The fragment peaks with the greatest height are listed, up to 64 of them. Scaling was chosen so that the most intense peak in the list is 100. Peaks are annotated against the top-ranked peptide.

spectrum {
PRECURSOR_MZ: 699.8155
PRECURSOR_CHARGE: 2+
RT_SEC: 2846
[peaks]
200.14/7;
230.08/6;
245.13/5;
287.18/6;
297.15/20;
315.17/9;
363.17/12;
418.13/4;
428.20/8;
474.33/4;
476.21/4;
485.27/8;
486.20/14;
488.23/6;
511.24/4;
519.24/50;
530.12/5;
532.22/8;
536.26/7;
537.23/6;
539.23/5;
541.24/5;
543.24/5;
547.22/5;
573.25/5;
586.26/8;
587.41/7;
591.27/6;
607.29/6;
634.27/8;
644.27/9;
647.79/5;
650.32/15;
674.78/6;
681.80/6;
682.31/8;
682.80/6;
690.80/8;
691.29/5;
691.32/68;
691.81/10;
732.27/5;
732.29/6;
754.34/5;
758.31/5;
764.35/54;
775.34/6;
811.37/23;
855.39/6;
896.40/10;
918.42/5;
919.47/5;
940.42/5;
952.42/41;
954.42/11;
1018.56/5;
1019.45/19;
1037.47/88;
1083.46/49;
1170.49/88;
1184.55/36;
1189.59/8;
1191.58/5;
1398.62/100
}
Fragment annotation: 200.14 = a2 | 287.18 = a3 | 297.15 = b3-H2O | 315.17 = b3 | 428.20 = b4-H2O | 486.20 = b5-NH3 | 537.23 = y5 | 634.27 = b6 | 650.32 = y6 | 690.80 = parent-NH3 2+ | 764.35 = y7 | 918.42 = b9 | 952.42 = y9 | 1083.46 = y10 | 1170.49 = y11
Ranked matches:
1. NLSMGMNLGN[Deamidated]MSK picked at isotope +1 [fairly confident, 90%]
Modifications: deamidation on N10; Calculated mass: 1396.6149 Da; Share of listed intensity explained: 34%; Residues the ladder does not order: N1-L2, G5-M6, N10-K13

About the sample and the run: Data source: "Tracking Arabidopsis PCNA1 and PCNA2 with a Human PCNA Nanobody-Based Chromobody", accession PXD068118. Species of origin: Arabidopsis thaliana. Experimental condition: material: flower buds; genotype: pPCNA1-PCNA1-TagRFP expressing; treatment: pull-down with RFP-Trap; extract: formaldehyde cross-linked RFP-Trap immunoprecipitate. The peptides result from digestion with trypsin. The instrument in this experiment was timsTOF Pro 2.